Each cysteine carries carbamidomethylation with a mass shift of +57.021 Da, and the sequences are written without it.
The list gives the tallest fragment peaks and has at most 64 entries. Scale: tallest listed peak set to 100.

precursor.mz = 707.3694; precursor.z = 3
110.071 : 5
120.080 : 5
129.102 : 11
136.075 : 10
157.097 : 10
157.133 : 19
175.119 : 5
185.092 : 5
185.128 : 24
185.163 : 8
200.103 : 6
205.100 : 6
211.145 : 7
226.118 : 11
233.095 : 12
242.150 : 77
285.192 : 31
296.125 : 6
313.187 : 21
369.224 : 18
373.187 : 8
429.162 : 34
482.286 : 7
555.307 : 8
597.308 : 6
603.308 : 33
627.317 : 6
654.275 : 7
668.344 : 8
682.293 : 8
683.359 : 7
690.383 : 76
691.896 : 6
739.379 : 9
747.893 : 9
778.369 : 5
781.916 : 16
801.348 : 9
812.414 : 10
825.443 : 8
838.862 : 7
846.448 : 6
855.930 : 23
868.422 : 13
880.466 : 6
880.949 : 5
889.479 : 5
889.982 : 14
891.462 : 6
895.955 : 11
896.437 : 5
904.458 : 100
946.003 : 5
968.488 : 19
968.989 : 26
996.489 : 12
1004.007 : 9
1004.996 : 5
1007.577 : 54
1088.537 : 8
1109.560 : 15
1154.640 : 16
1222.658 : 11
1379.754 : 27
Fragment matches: 120.080 is immonium F, 157.097 is int. PS-28, 157.133 is a2, 175.119 is y1, 185.092 is int. PS, 185.128 is b2, 200.103 is int. AGA, 226.118 is int. PQ, 242.150 is b3, 285.192 is a4, 313.187 is b4, 369.224 is y3, 373.187 is int. PQF, 429.162 is int. PSED, 555.307 is y4, 654.275 is int. PSEDPQ, 683.359 is y5, 690.383 is y11^2, 739.379 is y12-17^2, 747.893 is y12^2, 812.414 is y13^2, 855.930 is y14^2, 904.458 is y15^2, 968.488 is y17^2, 968.989 is y17^2+i, 1004.007 is y18^2, 1007.577 is y8, 1154.640 is y9, 1379.754 is y11
Sequence: LAGAPSEDPQFPKVQWPPR
Confidence in the match: 99%
Mods: none
Formula: C98H146N26O27
Theoretical neutral mass: 2119.0851 Da
Precursor mass error: +0.6 ppm
Explained intensity: 68%
Cleavages seen: 14 of 18
Protein match: Sulfhydryl oxidase 1 (QSOX1, O00391)
Observed mass: 2119.086 Da

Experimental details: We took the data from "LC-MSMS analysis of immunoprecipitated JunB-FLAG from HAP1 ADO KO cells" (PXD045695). Organism(s): Homo sapiens. Flag-Trap immunoprecipitation of JUNB-FLAG, on-bead reduction (DTT), alkylation (chloroacetamide), overnight Arg-C digestion, C18 desalting; nanoLC (Ultimate 3000, EASY-spray) coupled to Orbitrap Eclipse, label-free DDA. The sample: strain: HAP1; material: cells; genotype: ADO knockout, transfected with JUNB-FLAG plasmid; health: chronic myelogenous leukemia derived cell line; treatment: non-targeting control siRNA; dose: 25 nM siRNA; medium: IMDM; extract: JUNB-FLAG immunoprecipitation (Flag-Trap), Arg-C digest. Acquired on Orbitrap Eclipse with HCD.